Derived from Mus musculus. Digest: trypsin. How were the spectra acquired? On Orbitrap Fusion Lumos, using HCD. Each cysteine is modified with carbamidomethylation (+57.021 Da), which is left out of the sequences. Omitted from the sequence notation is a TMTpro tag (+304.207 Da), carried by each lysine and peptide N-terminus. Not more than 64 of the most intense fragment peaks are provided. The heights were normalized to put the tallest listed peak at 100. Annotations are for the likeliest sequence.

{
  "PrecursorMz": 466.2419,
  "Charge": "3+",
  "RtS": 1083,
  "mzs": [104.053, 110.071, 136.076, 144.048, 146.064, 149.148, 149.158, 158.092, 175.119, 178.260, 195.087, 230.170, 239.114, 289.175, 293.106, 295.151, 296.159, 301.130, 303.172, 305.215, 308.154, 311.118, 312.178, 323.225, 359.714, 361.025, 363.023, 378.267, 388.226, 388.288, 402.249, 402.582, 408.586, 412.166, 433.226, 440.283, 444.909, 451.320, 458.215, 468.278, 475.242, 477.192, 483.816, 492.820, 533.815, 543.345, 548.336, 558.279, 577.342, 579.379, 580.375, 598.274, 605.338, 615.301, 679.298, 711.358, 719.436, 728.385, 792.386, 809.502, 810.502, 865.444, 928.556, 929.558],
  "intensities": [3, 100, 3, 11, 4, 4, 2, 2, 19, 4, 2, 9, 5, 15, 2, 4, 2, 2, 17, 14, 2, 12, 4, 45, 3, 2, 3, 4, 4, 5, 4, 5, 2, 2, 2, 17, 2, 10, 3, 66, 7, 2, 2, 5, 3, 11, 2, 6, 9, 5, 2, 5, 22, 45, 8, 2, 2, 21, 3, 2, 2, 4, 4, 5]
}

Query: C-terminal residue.
Arginine, i.e. R.

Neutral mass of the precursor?
Take the m/z, subtract 1.00728, multiply what remains by 3, and you get 1395.704 Da.

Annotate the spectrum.
y1 +R (175.119), y2 +H (312.178), y3 +Y (475.242), y5 +GM[Oxidation] (679.298), y6 +L (792.386), b1 +Y (468.278), b2 +H (605.338), b2++ (303.172), b3++ +L (359.714), b4++ +G (388.226), y1-NH3 (158.092), y2-NH3 (295.151), y3-NH3 (458.215), y4-CH4SO (558.279), y5-CH4SO (615.301), y6-CH4SO (728.385), y7-CH4SO (865.444), a1 (440.283), a2 (577.342), p-CH4SO+++ (444.909), internal YH (301.130), imm M (104.053), imm H (110.071), imm Y (136.076), cleaved tag (305.215)

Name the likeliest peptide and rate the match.
YHLGM[Oxidation]YHR (very high, 99%)

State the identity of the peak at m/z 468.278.
Peak at m/z 468.278, assigned b1: the first residue (Y), charge 1+.